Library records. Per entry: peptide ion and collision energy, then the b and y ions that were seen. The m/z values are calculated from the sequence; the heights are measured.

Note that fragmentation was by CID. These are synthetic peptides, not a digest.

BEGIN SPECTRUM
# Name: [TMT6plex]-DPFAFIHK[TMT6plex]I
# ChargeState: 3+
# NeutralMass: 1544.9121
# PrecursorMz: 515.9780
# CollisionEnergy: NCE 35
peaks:
313.713=0.76 [y3^2]
345.197=0.27 [b1]
370.255=0.12 [y4^2]
442.250=0.05 [b2]
443.789=0.07 [y5^2]
479.308=0.07 [y6^2]
489.360=0.90 [y2]
529.287=0.29 [b7^2]
589.318=0.07 [b3]
601.368=0.24 [y8^2]
626.419=1.00 [y3]
660.355=0.54 [b4]
739.503=0.12 [y4]
807.424=0.78 [b5]
886.571=0.02 [y5]
920.508=0.56 [b6]
END SPECTRUM

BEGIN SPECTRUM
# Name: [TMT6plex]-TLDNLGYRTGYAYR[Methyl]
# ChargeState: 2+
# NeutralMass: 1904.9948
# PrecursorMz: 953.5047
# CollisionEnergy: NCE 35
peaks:
331.218=0.02 [b1]
444.302=0.03 [b2]
559.329=0.34 [b3]
560.780=0.05 [y9^2]
617.322=0.01 [y10^2]
643.320=0.06 [y5]
673.372=0.05 [b4]
674.344=1.00 [y11^2]
731.857=0.04 [y12^2]
742.391=0.03 [b11^2]
744.367=0.07 [y6]
777.909=0.05 [b12^2]
786.456=0.05 [b5]
788.399=0.03 [y13^2]
843.477=0.04 [b6]
859.441=0.13 [b13^2]
900.469=0.02 [y7]
1006.541=0.03 [b7]
1120.553=0.03 [y9]
1162.642=0.03 [b8]
1233.637=0.02 [y10]
1347.680=0.18 [y11]
1554.811=0.01 [b12]
1717.875=0.07 [b13]
END SPECTRUM

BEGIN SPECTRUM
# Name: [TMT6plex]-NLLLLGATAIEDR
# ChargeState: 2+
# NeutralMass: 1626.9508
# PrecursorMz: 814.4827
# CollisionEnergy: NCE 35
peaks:
290.146=0.18 [y2]
344.213=0.38 [b1]
419.188=0.03 [y3]
457.297=0.58 [b2]
532.273=0.06 [y4]
570.381=0.94 [b3]
586.338=0.03 [y11^2]
603.310=0.08 [y5]
683.465=1.00 [b4]
704.357=0.14 [y6]
775.394=0.18 [y7]
796.549=0.81 [b5]
832.416=0.92 [y8]
853.571=0.21 [b6]
924.608=0.22 [b7]
945.500=0.75 [y9]
1025.656=0.15 [b8]
1058.584=0.81 [y10]
1096.693=0.05 [b9]
1171.668=0.47 [y11]
1209.777=0.12 [b10]
1284.752=0.20 [y12]
1338.819=0.23 [b11]
1453.846=0.33 [b12]
END SPECTRUM

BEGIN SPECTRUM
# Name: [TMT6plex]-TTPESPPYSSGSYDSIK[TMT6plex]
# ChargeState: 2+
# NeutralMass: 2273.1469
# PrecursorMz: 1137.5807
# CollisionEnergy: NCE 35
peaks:
331.218=0.06 [b1]
376.276=0.24 [y1]
432.266=0.25 [b2]
489.360=0.06 [y2]
576.392=1.00 [y3]
586.803=0.08 [y9^2]
658.361=0.56 [b4]
691.419=0.07 [y4]
716.862=0.02 [y11^2]
745.393=0.80 [b5]
765.388=0.26 [y12^2]
808.904=0.02 [y13^2]
842.446=0.01 [b6]
854.482=0.09 [y5]
921.952=0.16 [y15^2]
941.514=0.07 [y6]
972.475=0.09 [y16^2]
998.536=0.37 [y7]
1085.568=0.16 [y8]
1102.562=0.21 [b8]
1172.600=0.36 [y9]
1276.626=0.06 [b10]
1333.647=0.05 [b11]
1335.663=0.09 [y10]
1420.679=0.03 [b12]
1432.716=0.16 [y11]
1529.769=0.97 [y12]
1616.801=0.40 [y13]
1698.770=0.76 [b14]
1745.843=0.03 [y14]
1785.802=0.08 [b15]
1842.896=0.54 [y15]
1898.886=0.18 [b16]
1943.944=0.02 [y16]
END SPECTRUM

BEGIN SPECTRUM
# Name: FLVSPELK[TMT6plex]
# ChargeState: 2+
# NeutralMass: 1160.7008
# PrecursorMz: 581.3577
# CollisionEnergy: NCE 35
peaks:
261.160=0.25 [b2]
358.231=0.42 [y4^2]
360.228=0.13 [b3]
376.276=0.20 [y1]
401.747=0.33 [y5^2]
447.260=0.28 [b4]
451.281=0.09 [y6^2]
489.360=0.10 [y2]
507.823=0.03 [y7^2]
544.313=0.02 [b5]
618.402=0.06 [y3]
673.356=0.03 [b6]
715.455=1.00 [y4]
786.440=0.09 [b7]
802.487=0.51 [y5]
901.556=0.18 [y6]
END SPECTRUM

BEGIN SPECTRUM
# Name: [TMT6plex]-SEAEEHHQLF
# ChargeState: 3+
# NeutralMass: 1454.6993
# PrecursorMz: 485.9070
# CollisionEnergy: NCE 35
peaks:
166.086=0.12 [y1]
279.170=0.04 [y2]
317.202=0.01 [b1]
341.177=0.03 [y5^2]
405.698=0.05 [y6^2]
407.229=0.02 [y3]
446.245=0.07 [b2]
456.717=0.07 [b6^2]
470.220=0.19 [y7^2]
505.738=0.04 [y8^2]
517.282=0.04 [b3]
525.246=0.20 [b7^2]
544.288=0.02 [y4]
589.275=0.56 [b8^2]
646.325=1.00 [b4]
681.347=0.02 [y5]
775.367=0.03 [b5]
810.389=0.01 [y6]
912.426=0.04 [b6]
END SPECTRUM

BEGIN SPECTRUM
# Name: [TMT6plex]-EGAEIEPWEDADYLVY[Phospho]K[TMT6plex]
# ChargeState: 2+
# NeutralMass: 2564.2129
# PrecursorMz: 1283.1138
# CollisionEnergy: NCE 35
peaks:
359.213=0.01 [b1]
376.276=0.46 [y1]
416.234=0.04 [b2]
487.271=0.16 [b3]
616.314=0.45 [b4]
619.305=0.19 [y2]
712.831=0.15 [y9^2]
718.374=0.20 [y3]
729.398=0.36 [b5]
805.871=0.07 [y10^2]
831.458=0.25 [y4]
854.397=0.05 [y11^2]
858.441=1.00 [b6]
918.918=0.12 [y12^2]
955.493=0.15 [b7]
975.460=0.12 [y13^2]
994.521=0.88 [y5]
1039.982=0.21 [y14^2]
1075.500=0.17 [y15^2]
1104.011=0.19 [y16^2]
1109.548=0.30 [y6]
1141.573=0.47 [b8]
1180.585=0.79 [y7]
1270.615=0.17 [b9]
1295.612=0.17 [y8]
1385.642=0.48 [b10]
1424.655=0.07 [y9]
1456.679=0.13 [b11]
1571.706=0.55 [b12]
1610.734=0.16 [y10]
1707.787=0.77 [y11]
1734.770=0.16 [b13]
1836.829=0.04 [y12]
1847.854=0.11 [b14]
1946.922=0.11 [b15]
1949.914=0.07 [y13]
END SPECTRUM

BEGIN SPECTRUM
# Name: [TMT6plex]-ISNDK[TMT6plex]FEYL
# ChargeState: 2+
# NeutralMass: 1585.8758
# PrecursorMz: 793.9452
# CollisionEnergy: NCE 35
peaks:
343.254=0.08 [b1]
430.286=0.03 [b2]
508.811=0.08 [b5^2]
544.329=0.03 [b3]
582.345=0.16 [b6^2]
622.822=0.19 [y8^2]
646.866=1.00 [b7^2]
659.356=0.52 [b4]
728.398=0.41 [b8^2]
928.534=0.46 [y5]
1043.561=0.04 [y6]
1157.604=0.03 [y7]
1244.636=0.19 [y8]
END SPECTRUM

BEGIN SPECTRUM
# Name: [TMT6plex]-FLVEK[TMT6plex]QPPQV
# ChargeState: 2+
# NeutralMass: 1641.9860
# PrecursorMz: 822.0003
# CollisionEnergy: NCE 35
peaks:
343.198=0.10 [y3]
377.239=0.11 [b1]
440.250=0.66 [y4]
490.323=0.15 [b2]
538.349=0.10 [b5^2]
568.309=0.01 [y5]
589.391=0.17 [b3]
602.379=0.50 [b6^2]
650.905=0.19 [b7^2]
699.431=0.03 [b8^2]
718.434=0.19 [b4]
763.461=0.35 [b9^2]
925.567=0.15 [y6]
1054.609=0.15 [y7]
1075.692=0.22 [b5]
1153.678=0.10 [y8]
1203.750=1.00 [b6]
1266.762=0.08 [y9]
1300.803=0.01 [b7]
END SPECTRUM